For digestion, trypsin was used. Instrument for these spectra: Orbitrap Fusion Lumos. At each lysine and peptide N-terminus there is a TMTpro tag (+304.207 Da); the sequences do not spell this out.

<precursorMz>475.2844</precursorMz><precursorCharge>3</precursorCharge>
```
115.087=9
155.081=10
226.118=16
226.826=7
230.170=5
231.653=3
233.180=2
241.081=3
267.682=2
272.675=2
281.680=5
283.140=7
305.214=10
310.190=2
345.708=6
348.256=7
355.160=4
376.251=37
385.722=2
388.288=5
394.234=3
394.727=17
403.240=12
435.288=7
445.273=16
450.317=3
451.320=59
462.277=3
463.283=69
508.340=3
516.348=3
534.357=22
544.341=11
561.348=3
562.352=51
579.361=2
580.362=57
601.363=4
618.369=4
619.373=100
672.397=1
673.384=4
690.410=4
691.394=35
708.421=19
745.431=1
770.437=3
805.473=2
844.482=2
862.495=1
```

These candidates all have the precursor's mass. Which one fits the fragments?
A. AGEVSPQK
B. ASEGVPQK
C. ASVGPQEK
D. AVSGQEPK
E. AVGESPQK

It's C: ASVGPQEK. Totals of matched b and y ions: 2 for A, 3 for B, 11 for C, 7 for D and 2 for E.

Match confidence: 0.99
Fragment ions: {"155.081": "internal-GP", "226.118": "internal-PQ", "281.680": "y2-H2O^2+", "283.140": "internal-GPQ", "305.214": "intact tag", "345.708": "y3-H2O^2+", "348.256": "a1", "355.160": "internal-PQE", "376.251": "b1", "394.234": "y4-H2O^2+", "394.727": "y4-NH3^2+", "403.240": "y4^2+", "435.288": "a2", "445.273": "b2-H2O", "451.320": "y1", "463.283": "b2", "534.357": "a3", "544.341": "b3-H2O", "562.352": "b3", "580.362": "y2", "601.363": "b4-H2O", "619.373": "b4", "690.410": "y3-H2O", "691.394": "y3-NH3", "708.421": "y3", "805.473": "y4", "844.482": "b6", "862.495": "y5"}